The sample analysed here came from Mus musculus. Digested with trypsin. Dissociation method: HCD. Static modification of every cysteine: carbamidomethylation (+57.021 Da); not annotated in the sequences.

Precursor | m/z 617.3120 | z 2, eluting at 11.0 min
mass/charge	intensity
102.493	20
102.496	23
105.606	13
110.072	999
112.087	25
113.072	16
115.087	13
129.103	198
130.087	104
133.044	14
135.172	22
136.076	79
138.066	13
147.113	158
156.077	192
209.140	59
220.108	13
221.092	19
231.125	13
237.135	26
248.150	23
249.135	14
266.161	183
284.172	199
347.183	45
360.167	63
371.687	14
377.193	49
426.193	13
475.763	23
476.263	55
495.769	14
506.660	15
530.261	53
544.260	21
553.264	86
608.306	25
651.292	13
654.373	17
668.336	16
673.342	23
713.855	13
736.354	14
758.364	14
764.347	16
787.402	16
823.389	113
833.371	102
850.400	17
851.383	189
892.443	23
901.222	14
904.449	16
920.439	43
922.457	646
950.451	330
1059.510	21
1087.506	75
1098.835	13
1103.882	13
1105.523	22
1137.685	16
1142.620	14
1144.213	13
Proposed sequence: YGRVAGCSVHK
Certainty: 99%
Elemental formula: C52H84N18O15S
Error: +0.8 ppm
Matched intensity: 80%
Bonds covered: 7 of 10
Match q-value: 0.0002
Taxon: Mus musculus
Peak assignments: immonium H at 110.072; a9 at 922.457; b9 at 950.451; y2 at 284.172; y1-H2O at 129.103; b8 at 851.383; y2-H2O at 266.161; y1 at 147.113; a8 at 823.389; y1-NH3 at 130.087; b8-H2O at 833.371; immonium Y at 136.076; b10 at 1087.506; b3-NH3 at 360.167; internal-VH-CO at 209.140; b4 at 476.263; b3 at 377.193; internal-VH at 237.135; parent-H2O^2 at 608.306; immonium R-NH3 at 112.087; b10^2 at 544.260; a10 at 1059.510; b2 at 221.092; b7 at 764.347; y7 at 758.364; a7 at 736.354; immonium C(cam) at 133.044; b8^2 at 426.193